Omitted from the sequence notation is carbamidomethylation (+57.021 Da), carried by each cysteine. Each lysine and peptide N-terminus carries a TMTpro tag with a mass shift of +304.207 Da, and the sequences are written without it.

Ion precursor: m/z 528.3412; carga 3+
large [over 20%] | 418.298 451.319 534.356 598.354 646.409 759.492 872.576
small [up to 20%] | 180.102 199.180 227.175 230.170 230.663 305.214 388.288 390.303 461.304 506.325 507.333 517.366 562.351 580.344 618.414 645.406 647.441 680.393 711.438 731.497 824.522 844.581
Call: IVEILLM[+15.9949]K (confidence 99%)
Monoisotopic mass: 1582.0025 Da
Error: -0.4 ppm
Explained intensity: 94%
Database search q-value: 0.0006
Observed mass: 1582.002 Da
Order taken from the database: none
Matched peaks:
y_1: 451.319
y_2: 598.354
y_3: 711.438
y_4: 824.522
b_1: 418.298
b_2: 517.366
b_3: 646.409
b_4: 759.492
b_5: 872.576
y_2-CH4SO: 534.356
y_2-H2O: 580.344
y_3-CH4SO: 647.441
a_1: 390.303
a_3: 618.414
a_4: 731.497
a_5: 844.581
internal IL-CO: 199.180
internal IL: 227.175
intact tag: 305.214

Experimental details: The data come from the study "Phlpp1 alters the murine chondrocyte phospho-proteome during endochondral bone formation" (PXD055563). The sample was taken from Mus musculus. The sample was digested using trypsin. Instrument = Orbitrap Fusion Lumos.